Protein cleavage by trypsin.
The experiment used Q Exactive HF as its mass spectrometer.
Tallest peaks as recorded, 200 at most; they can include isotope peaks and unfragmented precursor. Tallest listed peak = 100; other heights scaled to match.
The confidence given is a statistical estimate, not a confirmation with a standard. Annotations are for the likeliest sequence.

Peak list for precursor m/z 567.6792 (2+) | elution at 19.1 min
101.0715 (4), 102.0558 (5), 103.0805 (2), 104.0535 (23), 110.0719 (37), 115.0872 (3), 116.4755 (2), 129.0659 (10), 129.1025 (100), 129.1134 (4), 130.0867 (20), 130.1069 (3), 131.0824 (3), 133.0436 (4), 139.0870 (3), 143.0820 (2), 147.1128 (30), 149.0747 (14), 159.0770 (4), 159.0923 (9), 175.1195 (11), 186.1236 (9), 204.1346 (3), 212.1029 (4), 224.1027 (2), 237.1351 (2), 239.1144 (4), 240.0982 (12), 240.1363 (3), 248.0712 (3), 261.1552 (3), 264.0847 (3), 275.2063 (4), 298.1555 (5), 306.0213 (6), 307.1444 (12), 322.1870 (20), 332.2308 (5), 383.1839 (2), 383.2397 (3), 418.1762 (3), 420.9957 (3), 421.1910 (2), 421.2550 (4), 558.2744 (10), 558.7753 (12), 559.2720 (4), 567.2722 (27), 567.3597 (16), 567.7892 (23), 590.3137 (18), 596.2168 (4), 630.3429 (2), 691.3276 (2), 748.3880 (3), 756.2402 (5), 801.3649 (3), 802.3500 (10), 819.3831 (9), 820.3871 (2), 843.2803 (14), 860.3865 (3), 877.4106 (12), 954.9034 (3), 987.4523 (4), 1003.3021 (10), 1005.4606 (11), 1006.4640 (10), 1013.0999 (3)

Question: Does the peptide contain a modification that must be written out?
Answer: Yes. Modification entry: carbamidomethylation on C2, carbamidomethylation on C4, carbamidomethylation on C5 and carbamidomethylation on C7.

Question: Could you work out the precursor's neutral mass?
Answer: It comes to 1133.344 Da, via (m/z − 1.00728) × 2.

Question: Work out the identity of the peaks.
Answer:
y1: 147.1128
y2: 307.1444
y4: 596.2168
y5: 756.2402
y6: 843.2803
y7: 1003.3021
y1-18: 129.1025
y1-17: 130.0867
y3-18: 418.1762
a2: 264.0847
imm. E: 102.0558
imm. M: 104.0535
imm. C(cam): 133.0436
y1-18 isotope: 130.1069

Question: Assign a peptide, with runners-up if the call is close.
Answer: MC[+57.0215]SC[+57.0215]C[+57.0215]EC[+57.0215]K
Confidence in the match: confident

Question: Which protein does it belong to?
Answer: Collagen alpha-1(VI) chain (COL6A1, P12109), residues 603 to 610.